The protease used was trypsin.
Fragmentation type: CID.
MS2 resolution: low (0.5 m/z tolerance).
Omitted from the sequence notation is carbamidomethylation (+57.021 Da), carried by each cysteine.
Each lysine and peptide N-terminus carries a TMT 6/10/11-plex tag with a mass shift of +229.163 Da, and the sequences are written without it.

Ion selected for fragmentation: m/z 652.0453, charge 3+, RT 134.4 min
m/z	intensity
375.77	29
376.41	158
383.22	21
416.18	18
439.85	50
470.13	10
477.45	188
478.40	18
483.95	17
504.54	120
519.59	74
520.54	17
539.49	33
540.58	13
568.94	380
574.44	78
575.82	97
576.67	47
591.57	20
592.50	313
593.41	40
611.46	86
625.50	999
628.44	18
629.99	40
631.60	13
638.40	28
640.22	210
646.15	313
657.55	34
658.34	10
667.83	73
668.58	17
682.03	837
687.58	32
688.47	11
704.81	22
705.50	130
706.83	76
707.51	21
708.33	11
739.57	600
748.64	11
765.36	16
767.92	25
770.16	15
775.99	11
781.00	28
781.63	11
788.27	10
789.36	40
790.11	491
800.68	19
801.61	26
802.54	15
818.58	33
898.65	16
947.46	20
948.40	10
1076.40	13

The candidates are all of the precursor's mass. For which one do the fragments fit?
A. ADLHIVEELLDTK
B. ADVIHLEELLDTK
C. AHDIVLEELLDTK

B fits best.

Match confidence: 99%
Peak identities: y1 at 376.41, b6(2+) at 439.85, y2 at 477.45, y2 iso1 at 478.40, b7(2+) at 504.54, b8(2+) at 568.94, y3-H2O at 574.44, y3 at 592.50, y3 iso1 at 593.41, b4-NH3 at 611.46, b9(2+) at 625.50, prec-H2O(3+) at 646.15, b10(2+) at 682.03, y4-H2O at 687.58, y4-H2O iso1 at 688.47, y4 at 705.50, b11(2+) at 739.57, b12-H2O(2+) at 781.00, b12(2+) at 790.11, y5-NH3 at 801.61, y5-NH3 iso1 at 802.54, y5 at 818.58